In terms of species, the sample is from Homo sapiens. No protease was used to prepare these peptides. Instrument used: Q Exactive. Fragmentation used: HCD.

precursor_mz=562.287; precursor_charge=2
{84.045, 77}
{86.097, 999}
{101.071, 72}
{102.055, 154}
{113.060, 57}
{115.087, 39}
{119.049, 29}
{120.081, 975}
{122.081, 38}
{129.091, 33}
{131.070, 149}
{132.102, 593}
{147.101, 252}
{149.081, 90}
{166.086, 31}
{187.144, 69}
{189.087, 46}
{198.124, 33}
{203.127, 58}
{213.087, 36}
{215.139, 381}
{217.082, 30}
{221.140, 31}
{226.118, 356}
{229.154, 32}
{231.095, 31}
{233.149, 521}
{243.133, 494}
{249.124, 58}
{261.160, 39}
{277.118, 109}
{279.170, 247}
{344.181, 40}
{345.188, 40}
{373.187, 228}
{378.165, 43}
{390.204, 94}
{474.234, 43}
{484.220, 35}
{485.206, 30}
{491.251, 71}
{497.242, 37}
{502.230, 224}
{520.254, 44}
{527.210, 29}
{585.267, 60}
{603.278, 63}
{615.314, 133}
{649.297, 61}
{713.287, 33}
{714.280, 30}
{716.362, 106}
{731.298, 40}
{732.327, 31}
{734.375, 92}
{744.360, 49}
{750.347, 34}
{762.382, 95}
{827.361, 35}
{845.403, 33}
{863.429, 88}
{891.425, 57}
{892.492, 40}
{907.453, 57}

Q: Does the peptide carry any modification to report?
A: No, there is none to report.

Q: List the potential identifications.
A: LEFPQFETL
How sure: very strong
Could also be: none found

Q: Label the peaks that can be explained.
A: Imm-E-18 (84.045); Imm-L/I (86.097); Imm-Q (101.071); Imm-E (102.055); Imm-F (120.081); y1 (132.102); int(PQ-28) (198.124); a2 (215.139); int(PQ) (226.118); y2 (233.149); b2 (243.133); int(EF-28) (249.124); int(EF) (277.118); y3-18 (344.181); int(FPQ) (373.187); int(FET) (378.165); b3 (390.204); y4-18 (491.251); int(EFPQ) (502.230); int(FPQF) (520.254); int(PQFET) (603.278); b5 (615.314); y6-18 (716.362); y6 (734.375); b6 (762.382); y7-18 (863.429); b7 (891.425)